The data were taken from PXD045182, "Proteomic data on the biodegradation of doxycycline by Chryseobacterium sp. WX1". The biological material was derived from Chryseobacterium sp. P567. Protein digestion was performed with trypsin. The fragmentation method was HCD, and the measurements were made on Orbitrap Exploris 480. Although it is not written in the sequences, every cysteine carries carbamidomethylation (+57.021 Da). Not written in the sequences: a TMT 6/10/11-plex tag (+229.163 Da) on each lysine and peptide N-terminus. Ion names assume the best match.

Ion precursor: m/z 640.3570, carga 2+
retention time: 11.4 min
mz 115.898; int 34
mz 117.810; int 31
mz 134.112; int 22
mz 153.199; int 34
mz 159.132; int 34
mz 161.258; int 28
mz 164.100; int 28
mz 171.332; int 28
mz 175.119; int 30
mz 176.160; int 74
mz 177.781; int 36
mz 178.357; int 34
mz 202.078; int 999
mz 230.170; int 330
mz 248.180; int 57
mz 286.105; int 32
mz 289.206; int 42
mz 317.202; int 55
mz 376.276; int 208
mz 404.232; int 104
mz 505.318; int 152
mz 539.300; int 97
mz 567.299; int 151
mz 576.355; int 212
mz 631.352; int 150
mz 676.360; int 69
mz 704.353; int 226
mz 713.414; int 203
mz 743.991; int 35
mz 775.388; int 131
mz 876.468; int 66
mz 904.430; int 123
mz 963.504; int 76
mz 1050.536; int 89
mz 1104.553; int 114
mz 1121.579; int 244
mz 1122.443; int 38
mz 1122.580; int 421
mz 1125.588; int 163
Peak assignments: cleaved tag 230.170 | b4 704.353 | y3 576.355 | y1 376.276 | y4 713.414 | y2 505.318 | b3 567.299 | p-H2O(2+) 631.352 | b5 775.388 | b6 904.430 | b2 404.232 | a3 539.300 | y6 963.504 | a4 676.360 | y5 876.468 | b1 317.202 | a1 289.206
Peptide call: SSYHAEK
Match confidence: 0.99
Other candidates: n/a
Formula: C51[13C]8H92N12[15N]2O17
Theoretical neutral mass: 1278.6974 Da
Precursor error: +1.6 ppm
Intensity explained: 48%
Bond coverage: 6 of 6
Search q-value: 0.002
Precursor neutral mass: 1278.699 Da
Order not shown by the fragments: none